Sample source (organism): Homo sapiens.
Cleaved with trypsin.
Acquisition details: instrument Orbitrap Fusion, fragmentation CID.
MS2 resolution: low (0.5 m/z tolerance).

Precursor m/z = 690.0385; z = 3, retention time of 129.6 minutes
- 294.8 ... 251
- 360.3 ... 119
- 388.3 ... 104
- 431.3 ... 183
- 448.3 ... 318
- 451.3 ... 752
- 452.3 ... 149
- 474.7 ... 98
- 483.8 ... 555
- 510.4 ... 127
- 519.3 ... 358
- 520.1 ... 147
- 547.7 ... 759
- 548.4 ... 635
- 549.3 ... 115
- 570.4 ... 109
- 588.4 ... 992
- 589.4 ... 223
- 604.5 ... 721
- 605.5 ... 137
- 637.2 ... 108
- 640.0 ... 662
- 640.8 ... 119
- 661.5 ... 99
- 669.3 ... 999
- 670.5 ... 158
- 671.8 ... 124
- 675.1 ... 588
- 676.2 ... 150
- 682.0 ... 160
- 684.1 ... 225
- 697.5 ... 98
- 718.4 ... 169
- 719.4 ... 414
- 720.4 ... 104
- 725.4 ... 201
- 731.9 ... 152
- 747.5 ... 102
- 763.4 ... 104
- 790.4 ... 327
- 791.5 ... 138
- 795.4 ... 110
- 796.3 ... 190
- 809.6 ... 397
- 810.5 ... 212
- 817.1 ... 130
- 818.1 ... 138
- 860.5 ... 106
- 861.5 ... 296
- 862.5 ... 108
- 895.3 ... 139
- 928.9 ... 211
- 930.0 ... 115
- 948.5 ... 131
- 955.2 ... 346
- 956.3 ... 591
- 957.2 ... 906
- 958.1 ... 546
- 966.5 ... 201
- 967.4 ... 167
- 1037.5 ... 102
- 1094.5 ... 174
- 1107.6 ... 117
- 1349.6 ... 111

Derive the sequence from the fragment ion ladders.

The precursor ion at m/z 690.0385 carries charge 3+, so its neutral mass is 2067.094 Da.

y series, C-terminal end first, starting from the mass of water plus a proton (19.018):
y1 451.3: +432.3 = K(+304.21)
y2 588.4: +137.1 = H
y3 719.4: +131.0 = M
y4 790.4: +71.0 = A
y5 861.5: +71.1 = A
The last y ion falls 1206.6 short of MH+, which corresponds to a stretch of undetermined residues

b ladder as read from the N-terminus, with a proton (1.007) as the base:
b? 796.3: +795.3 = a stretch of undetermined residues
b? 895.3: +99.0 = V
b? 966.5: +71.2 = A
b? 1037.5: +71.0 = A
b? 1094.5: +57.0 = G
b? 1349.6: +255.1 = possibly R + V (order not shown)
Difference between MH+ less water and the last b ion: 700.5 = a stretch of undetermined residues

Given the precursor mass, the b ion at 1094.5 and the y ion at 861.5 break bonds that are 113.1 apart: L/I

What the steps support is [gap 795.3]VAAGLAAMHK(tmtpro); they leave the rest open. L = Leu or Ile.

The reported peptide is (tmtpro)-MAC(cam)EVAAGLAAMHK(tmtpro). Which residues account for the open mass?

The gap of 795.3 is (tmtpro)-MAC(cam)E, calculated 795.358.
Calculated mass 2067.092 Da; observed 2067.094 Da.

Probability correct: 99%
Explained peaks: 294.8 = y2 2+, 360.3 = y3 2+, 431.3 = y5 2+, 448.3 = b5 2+, 451.3 = y1, 452.3 = y1 isotope, 483.8 = b6 2+, 510.4 = b7-H2O 2+, 519.3 = b7 2+, 547.7 = b8 2+, 570.4 = y2-H2O, 588.4 = y2, 589.4 = y2 isotope, 604.5 = b9 2+, 637.2 = y10 2+, 640.0 = b10 2+, 675.1 = b11 2+, 684.1 = parent-H2O 3+, 719.4 = y3, 720.4 = y3 isotope, 731.9 = b12-H2O 2+, 790.4 = y4, 791.5 = y4 isotope, 796.3 = b4, 809.6 = b13 2+, 817.1 = y13 2+, 861.5 = y5, 862.5 = y5 isotope, 895.3 = b5, 948.5 = b6-H2O, 966.5 = b6, 1037.5 = b7, 1094.5 = b8, 1349.6 = b11